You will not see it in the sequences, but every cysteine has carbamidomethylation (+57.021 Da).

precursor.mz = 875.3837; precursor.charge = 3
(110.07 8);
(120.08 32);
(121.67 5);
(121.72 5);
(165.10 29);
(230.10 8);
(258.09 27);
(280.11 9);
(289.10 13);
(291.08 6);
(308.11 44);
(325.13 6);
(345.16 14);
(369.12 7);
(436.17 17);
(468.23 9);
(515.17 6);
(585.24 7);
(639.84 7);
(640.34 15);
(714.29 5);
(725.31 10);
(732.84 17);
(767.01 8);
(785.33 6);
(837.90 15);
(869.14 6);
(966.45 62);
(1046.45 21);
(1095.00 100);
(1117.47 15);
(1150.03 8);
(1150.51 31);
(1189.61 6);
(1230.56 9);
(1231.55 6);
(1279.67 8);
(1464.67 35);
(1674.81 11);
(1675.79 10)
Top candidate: FCQPCPCPLPHLANFAESCYR
Match probability: 0.99
Precursor error: +2.4 ppm | Backbone bonds with an ion: 10 of 20 | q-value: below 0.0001 | Source protein: Laminin subunit alpha-4 (Lama4, P97927) | Taxon: Mus musculus | Order taken from the database: F1-C2, P4-C5, P6-C7, P8-L9, P10-H11, A13-F15, S18-R21
Ion assignments:
1095.00,y(18)²⁺
966.45,y(16)²⁺
308.11,b(2)
1464.67,y(12)
120.08,immonium F
1150.51,y(19)-NH3²⁺
258.09,internal PC
436.17,b(3)
732.84,y(12)²⁺
1117.47,y(9)
837.90,y(14)²⁺
289.10,internal CQ
1674.81,y(14)
725.31,internal PCPCPL
468.23,internal PCPL
1230.56,y(10)
280.11,a(2)
230.10,internal PC-CO
110.07,immonium H
1150.03,y(19)-H2O²⁺
585.24,y(4)
785.33,y(6)
515.17,internal PCPC
714.29,y(5)

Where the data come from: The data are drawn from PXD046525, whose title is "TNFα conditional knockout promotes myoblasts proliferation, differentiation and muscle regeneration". The sample derives from Mus musculus. Experimental condition: material: primary myoblasts; genotype: floxed control (Tnf flox); time: 2 days differentiation; extract: nuclear protein fraction. The protease here was trypsin. Spectra were acquired by HCD fragmentation; the instrument was Orbitrap Exploris 480.